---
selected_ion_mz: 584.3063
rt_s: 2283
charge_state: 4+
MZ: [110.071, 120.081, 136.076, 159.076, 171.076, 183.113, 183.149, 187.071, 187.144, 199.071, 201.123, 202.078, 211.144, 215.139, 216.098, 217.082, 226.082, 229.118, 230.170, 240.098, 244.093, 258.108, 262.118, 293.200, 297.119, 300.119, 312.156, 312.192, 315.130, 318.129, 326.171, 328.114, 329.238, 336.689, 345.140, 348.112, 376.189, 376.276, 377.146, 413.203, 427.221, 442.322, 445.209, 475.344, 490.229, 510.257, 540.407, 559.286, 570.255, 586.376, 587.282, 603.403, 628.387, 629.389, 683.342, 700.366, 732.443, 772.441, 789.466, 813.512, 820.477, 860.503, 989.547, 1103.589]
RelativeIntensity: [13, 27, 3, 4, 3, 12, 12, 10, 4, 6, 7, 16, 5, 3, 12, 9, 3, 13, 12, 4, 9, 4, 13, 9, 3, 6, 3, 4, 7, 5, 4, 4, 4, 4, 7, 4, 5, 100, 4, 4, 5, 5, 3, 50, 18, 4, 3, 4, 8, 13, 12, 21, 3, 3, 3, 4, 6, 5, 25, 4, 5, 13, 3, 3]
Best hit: LDFNPITDTLTNEAGEQVK[+229.1629]
Certainty: 99%
Formula: C99[13C]4H165N24[15N]O36
Calculated mass: 2333.1954 Da
Error: +0.3 ppm
Intensity explained: 81%
Backbone bonds with an ion: 13 of 18
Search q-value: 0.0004
Order not fixed by the main ion series: L1-D2, T7-T11
Explained peaks: [(376.276, "y1"), (475.344, "y2"), (120.081, "Imm-F"), (789.466, "y5"), (603.403, "y3"), (490.229, "b4"), (229.118, "b2"), (860.503, "y6"), (586.376, "y3-NH3"), (262.118, "int FN"), (230.170, "whole tag"), (183.149, "int PI-CO"), (587.282, "b5"), (216.098, "int TN"), (187.071, "int GE"), (217.082, "int TD"), (244.093, "int NE"), (570.255, "b5-NH3"), (201.123, "a2"), (315.130, "int NEA"), (345.140, "int TNE"), (732.443, "y4"), (199.071, "int TD-H2O"), (300.119, "int TDT-H2O"), (318.129, "int TDT"), (376.189, "b3"), (427.221, "int PITD"), (211.144, "int PI"), (772.441, "y5-NH3"), (559.286, "a5"), (377.146, "int DFN"), (312.192, "int PIT"), (240.098, "int EQ-H2O"), (258.108, "int EQ"), (187.144, "int IT-CO"), (700.366, "b6"), (159.076, "int GE-CO"), (1103.589, "y8"), (215.139, "int IT"), (989.547, "y7"), (297.119, "int NEA-H2O"), (683.342, "b6-NH3"), (226.082, "int NE-H2O")]

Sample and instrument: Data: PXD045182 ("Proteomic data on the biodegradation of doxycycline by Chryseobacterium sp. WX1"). The sample was sourced from Chryseobacterium sp. P567. Recorded for this sample: strain: WX1; material: cells; time: 24 h; medium: doxycycline degradation medium. The proteins were cleaved with trypsin. Setup: Orbitrap Exploris 480, HCD.